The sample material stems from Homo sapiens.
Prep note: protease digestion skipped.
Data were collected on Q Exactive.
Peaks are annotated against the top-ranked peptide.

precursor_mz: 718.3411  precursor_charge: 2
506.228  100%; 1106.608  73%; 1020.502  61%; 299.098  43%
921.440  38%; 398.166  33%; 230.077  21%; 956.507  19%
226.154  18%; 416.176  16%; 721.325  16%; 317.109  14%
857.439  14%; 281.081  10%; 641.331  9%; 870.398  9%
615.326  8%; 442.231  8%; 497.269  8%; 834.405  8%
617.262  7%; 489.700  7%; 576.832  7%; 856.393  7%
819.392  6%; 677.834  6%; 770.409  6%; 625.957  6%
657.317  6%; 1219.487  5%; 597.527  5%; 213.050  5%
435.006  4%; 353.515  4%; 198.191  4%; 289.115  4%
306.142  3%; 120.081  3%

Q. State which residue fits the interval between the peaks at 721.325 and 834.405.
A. Delta = 113.080; match: leucine or isoleucine (L/I) (residue mass 113.084).

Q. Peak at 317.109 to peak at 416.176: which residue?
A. Difference 99.067, in line with valine (V) (residue mass 99.068).

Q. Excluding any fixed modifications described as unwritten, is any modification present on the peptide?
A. Yes. Present: oxidation on M12.

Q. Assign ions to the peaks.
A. 506.228 = y4, 1020.502 = y9, 299.098 = b3-H2O, 921.440 = y8, 398.166 = b4-H2O, 230.077 = b2, 956.507 = y9-CH4SO, 226.154 = internal PK, 416.176 = b4, 721.325 = y6, 317.109 = b3, 857.439 = y8-CH4SO, 281.081 = y2, 442.231 = y4-CH4SO, 834.405 = y7, 617.262 = y5-NH3, 770.409 = y7-CH4SO, 657.317 = y6-CH4SO, 213.050 = b2-NH3, 289.115 = a3

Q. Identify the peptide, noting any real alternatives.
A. {"DNSVVSLSQPKM[+15.9949]D": "99%"}